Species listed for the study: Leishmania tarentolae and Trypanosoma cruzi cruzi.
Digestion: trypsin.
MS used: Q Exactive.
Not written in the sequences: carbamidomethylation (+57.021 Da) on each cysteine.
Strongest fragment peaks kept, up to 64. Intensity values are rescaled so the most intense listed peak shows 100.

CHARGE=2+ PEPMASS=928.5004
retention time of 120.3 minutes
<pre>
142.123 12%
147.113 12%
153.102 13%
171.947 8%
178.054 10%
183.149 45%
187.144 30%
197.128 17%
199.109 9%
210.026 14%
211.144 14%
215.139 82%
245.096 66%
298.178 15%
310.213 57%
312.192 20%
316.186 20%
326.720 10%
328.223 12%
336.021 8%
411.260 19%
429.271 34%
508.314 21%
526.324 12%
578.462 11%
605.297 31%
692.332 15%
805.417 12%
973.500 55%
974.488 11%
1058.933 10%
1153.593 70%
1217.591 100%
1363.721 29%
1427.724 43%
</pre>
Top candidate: LTITPIPM[+15.9949]PALSPTMEK
Assignment confidence: 0.99
Elemental formula: C83H142N18O25S2
Theoretical neutral mass: 1854.9835 Da
Bond coverage: 10 of 16
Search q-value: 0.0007
Measured neutral mass: 1854.986 Da
Termini: one end was not made by the enzyme
Fragment matches: y1 at 147.11, y5 at 605.30, y6 at 692.33, y7 at 805.42, y9 at 973.50, y11 at 1217.59, y13 at 1427.72, b2 at 215.14, b3 at 328.22, b4 at 429.27, b5 at 526.32, y11-CH4SO at 1153.59, b2-H2O at 197.13, b3-H2O at 310.21, b4-H2O at 411.26, b5-H2O at 508.31, a2 at 187.14, int PI-CO at 183.15, int TP at 199.11, int PI at 211.14, int PM[+15.9949] at 245.10, int LSP at 298.18, int ITP at 312.19, int TIT at 316.19